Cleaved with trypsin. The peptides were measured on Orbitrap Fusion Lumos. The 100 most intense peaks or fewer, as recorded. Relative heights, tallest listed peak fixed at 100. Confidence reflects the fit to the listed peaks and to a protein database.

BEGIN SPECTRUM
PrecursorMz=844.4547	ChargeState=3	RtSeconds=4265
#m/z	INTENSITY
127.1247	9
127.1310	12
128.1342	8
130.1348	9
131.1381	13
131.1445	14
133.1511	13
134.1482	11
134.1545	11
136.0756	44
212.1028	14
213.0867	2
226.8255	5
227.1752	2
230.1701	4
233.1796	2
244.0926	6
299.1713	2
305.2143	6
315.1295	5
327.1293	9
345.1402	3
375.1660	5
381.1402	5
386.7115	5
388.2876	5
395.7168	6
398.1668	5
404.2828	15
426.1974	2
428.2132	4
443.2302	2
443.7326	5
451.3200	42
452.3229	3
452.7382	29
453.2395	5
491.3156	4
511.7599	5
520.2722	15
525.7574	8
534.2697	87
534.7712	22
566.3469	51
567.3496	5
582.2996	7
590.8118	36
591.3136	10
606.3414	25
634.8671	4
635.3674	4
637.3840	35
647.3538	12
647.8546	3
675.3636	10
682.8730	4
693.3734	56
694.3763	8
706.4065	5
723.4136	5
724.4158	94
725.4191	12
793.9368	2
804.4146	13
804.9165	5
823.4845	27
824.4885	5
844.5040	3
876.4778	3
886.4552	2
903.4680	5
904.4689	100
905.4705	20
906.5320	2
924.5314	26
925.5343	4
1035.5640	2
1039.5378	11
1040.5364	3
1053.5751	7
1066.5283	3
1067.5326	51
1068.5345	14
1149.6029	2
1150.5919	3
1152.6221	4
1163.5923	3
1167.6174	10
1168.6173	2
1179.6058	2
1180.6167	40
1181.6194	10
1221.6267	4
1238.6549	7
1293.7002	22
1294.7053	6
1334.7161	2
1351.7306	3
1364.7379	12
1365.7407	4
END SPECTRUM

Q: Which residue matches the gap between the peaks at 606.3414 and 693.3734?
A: gap=87.0320; residue=serine (S); residue mass=87.0320

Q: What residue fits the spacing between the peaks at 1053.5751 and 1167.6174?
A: The gap is 114.0423, which matches asparagine (N), residue mass 114.0429.

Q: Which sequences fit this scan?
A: [TMTpro]-VSDSPNYLLANETVSADK[TMTpro]
ID confidence: secure

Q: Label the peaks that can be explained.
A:
m/z 904.4689: b6
m/z 724.4158: y4
m/z 693.3734: b4
m/z 1067.5326: b7
m/z 566.3469: y2
m/z 136.0756: imm. Y
m/z 451.3200: y1
m/z 1180.6167: b8
m/z 637.3840: y3
m/z 823.4845: y5
m/z 924.5314: y6
m/z 606.3414: b3
m/z 1293.7002: b9
m/z 905.4705: b6 iso1
m/z 404.2828: b1
m/z 131.1445: reporter
m/z 1068.5345: b7 iso1
m/z 212.1028: internal-PN
m/z 131.1381: reporter
m/z 133.1511: reporter
m/z 127.1310: reporter
m/z 1364.7379: b10
m/z 725.4191: y4 iso1
m/z 1039.5378: a7
m/z 134.1482: reporter
m/z 134.1545: reporter
m/z 1167.6174: y8
m/z 675.3636: b4-H2O
m/z 1181.6194: b8 iso1
m/z 327.1293: internal-NET-H2O
m/z 127.1247: reporter
m/z 130.1348: reporter
m/z 128.1342: reporter
m/z 694.3763: b4 iso1
m/z 1238.6549: y9
m/z 1053.5751: y7
m/z 244.0926: internal-NE
m/z 305.2143: whole tag
m/z 1294.7053: b9 iso1
m/z 706.4065: y4-H2O
m/z 567.3496: y2 iso1
m/z 315.1295: internal-ANE
m/z 824.4885: y5 iso1
m/z 375.1660: internal-PNY
m/z 491.3156: b2
m/z 1152.6221: a8
m/z 925.5343: y6 iso1
m/z 1365.7407: b10 iso1
m/z 1221.6267: y9-NH3
m/z 428.2132: internal-LANE
m/z 345.1402: internal-NET
m/z 452.3229: y1 iso1
m/z 1163.5923: b8-NH3
m/z 1040.5364: a7 iso1
m/z 876.4778: a6
m/z 1150.5919: y8-NH3
m/z 1351.7306: y10
m/z 1035.5640: y7-H2O
m/z 299.1713: internal-LAN
m/z 1168.6173: y8 iso1
m/z 227.1752: internal-LL
m/z 886.4552: b6-H2O
m/z 1334.7161: y10-NH3
m/z 1149.6029: y8-H2O

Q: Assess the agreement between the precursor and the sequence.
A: The mass error is +0.4 ppm, as the calculated m/z is 844.4543.

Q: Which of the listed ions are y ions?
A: y1, y2, y3, y4, y5, y6, y7, y8, y9 and y10.

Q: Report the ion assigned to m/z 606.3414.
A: Assignment for m/z 606.3414: b3, i.e. the first 3 residues (VSD), charge 1+.